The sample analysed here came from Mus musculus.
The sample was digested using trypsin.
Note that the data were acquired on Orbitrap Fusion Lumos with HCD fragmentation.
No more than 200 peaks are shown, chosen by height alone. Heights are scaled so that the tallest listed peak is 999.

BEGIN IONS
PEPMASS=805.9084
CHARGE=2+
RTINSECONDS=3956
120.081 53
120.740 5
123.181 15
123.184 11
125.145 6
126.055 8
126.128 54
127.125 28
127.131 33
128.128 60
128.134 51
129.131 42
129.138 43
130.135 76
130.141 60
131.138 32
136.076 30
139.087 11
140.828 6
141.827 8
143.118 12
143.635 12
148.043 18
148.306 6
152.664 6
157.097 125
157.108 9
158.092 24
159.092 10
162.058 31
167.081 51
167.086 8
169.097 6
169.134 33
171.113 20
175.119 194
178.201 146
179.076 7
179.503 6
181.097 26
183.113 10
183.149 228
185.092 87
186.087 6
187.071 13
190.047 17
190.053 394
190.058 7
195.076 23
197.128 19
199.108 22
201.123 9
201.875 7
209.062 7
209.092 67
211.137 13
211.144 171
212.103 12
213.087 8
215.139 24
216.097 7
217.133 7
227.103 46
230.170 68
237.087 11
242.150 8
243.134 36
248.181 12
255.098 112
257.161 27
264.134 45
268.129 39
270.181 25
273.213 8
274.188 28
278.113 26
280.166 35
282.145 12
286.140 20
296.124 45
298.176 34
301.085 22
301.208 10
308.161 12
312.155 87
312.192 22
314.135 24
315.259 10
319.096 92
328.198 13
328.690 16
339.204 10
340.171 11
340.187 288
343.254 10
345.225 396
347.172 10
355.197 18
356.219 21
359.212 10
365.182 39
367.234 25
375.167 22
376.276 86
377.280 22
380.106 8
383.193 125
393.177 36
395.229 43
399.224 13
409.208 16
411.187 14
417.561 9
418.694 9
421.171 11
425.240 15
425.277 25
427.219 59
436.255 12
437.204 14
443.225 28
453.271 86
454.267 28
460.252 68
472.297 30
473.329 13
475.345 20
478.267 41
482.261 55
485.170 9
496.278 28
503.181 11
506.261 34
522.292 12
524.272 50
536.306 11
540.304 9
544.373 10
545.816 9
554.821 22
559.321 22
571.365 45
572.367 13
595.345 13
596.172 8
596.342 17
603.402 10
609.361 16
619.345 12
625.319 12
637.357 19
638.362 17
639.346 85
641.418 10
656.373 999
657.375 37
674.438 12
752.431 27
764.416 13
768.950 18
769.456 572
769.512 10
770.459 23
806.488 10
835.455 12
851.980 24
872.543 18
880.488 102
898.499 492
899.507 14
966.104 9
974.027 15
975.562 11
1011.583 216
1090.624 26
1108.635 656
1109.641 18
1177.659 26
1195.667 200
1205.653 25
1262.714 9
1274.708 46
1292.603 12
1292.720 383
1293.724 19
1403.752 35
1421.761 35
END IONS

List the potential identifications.
* [Acetyl]-M[Oxidation]EPSPLELPVDAVR | firm, 99%

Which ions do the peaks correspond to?
reporter ion (126.128) | reporter ion (127.125) | reporter ion (127.131) | reporter ion (128.128) | reporter ion (128.134) | reporter ion (129.131) | reporter ion (129.138) | reporter ion (130.135) | reporter ion (130.141) | reporter ion (131.138) | AV-CO internal (143.118) | PS-CO internal (157.097) | y(1)-H2O (157.108) | y(1)-NH3 (158.092) | a(1) (162.058) | PS-H2O internal (167.081) | PV-CO internal (169.134) | AV internal (171.113) | y(1) (175.119) | PL-CO internal (183.149) | PS internal (185.092) | DA internal (187.071) | b(1) (190.053) | PV internal (197.128) | EP-CO internal (199.108) | EP-H2O internal (209.092) | PL internal (211.144) | LE-CO internal (215.139) | EP internal (227.103) | LE internal (243.134) | b(2)-CH4SO (255.098) | y(2)-NH3 (257.161) | PSP-H2O internal (264.134) | y(2) (274.188) | SPL-H2O internal (280.166) | PSP internal (282.145) | VDA internal (286.140) | EPS-H2O internal (296.124) | SPL internal (298.176) | b(2)-H2O (301.085) | PVD internal (312.155) | EPS internal (314.135) | b(2) (319.096) | y(3)-NH3 (328.198) | PLE internal (340.187) | y(3) (345.225) | LEL internal (356.219) | PVDA internal (383.193) | PSPL internal (395.229) | EPSP internal (411.187) | LPVD internal (425.240) | SPLE internal (427.219) | y(4)-NH3 (443.225) | PLEL internal (453.271) | y(4) (460.252) | PVDAV internal (482.261) | b(4)-H2O (485.170) | b(4) (503.181) | PSPLE internal (524.272) | y(10)-H2O 2+ (545.816) | y(10) 2+ (554.821) | y(5) (559.321) | PSPLEL internal (637.357) | y(6)-NH3 (639.346) | y(6) (656.373) | y(6) iso1 (657.375) | y(7)-NH3 (752.431) | y(7) (769.456) | y(7) iso1 (770.459) | y(8)-H2O (880.488) | y(8) (898.499) | y(8) iso1 (899.507) | y(9) (1011.583) | y(10)-H2O (1090.624) | y(10) (1108.635) | y(10) iso1 (1109.641) | y(11)-H2O (1177.659) | y(11) (1195.667) | y(12)-H2O (1274.708) | y(12) (1292.720) | y(12) iso1 (1293.724) | y(13)-H2O (1403.752) | y(13) (1421.761)